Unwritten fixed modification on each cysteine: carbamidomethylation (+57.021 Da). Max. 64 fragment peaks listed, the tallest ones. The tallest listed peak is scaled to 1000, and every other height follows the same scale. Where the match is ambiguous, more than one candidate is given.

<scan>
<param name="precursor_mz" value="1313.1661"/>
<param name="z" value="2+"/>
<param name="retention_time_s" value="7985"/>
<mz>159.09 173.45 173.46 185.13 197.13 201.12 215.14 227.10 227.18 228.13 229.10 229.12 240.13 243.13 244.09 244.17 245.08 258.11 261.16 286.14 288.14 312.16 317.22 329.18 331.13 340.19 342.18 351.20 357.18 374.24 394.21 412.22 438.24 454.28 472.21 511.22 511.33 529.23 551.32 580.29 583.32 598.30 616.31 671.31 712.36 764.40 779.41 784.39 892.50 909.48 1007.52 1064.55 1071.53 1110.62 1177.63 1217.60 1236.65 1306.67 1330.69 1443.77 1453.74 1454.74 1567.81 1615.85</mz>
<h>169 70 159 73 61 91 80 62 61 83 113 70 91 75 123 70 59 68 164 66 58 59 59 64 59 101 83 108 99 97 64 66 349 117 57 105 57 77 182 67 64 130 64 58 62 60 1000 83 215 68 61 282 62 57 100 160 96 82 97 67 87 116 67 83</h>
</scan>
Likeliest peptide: GSIWTALSNEIFEIGDIPMISGFK - strong
Chemical formula: C121H185N27O36S | Monoisotopic mass: 2624.3196 Da | Share of listed intensity explained: 58% | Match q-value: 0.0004 | Protein: Uncharacterized protein (HMPREF0397_1661, D5REM6) | Residues: 89-112 | Measured neutral mass: 2624.318 Da
Fragment annotation: y7 = 779.41 | y4 = 438.24 | y10 = 1064.55 | y8 = 892.50 | y5 = 551.32 | imm(W) = 159.09 | b6-H2O = 598.30 | NE internal = 244.09 | y13 isotope = 1454.74 | PM internal = 229.10 | y3 = 351.20 | y11 = 1177.63 | NEI internal = 357.18 | SI internal = 201.12 | b3-H2O = 240.13 | y13 = 1453.74 | IPM internal = 342.18 | y12 = 1306.67 | EI-CO internal = 215.14 | EI internal = 243.13 | AL internal = 185.13 | DI internal = 229.12 | IGD internal = 286.14 | b6 = 616.31 | y9 = 1007.52 | SNE internal = 331.13 | WT internal = 288.14

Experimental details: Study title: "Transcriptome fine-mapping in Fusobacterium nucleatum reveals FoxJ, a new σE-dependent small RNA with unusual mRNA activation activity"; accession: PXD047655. Organism of origin: Fusobacterium nucleatum subsp. nucleatum ATCC 23726. Sample details: strain: ATCC 23726; material: cells; genome: NZ_CP028109.1. Digestion protease: trypsin. Recorded with HCD fragmentation (instrument: Orbitrap Fusion).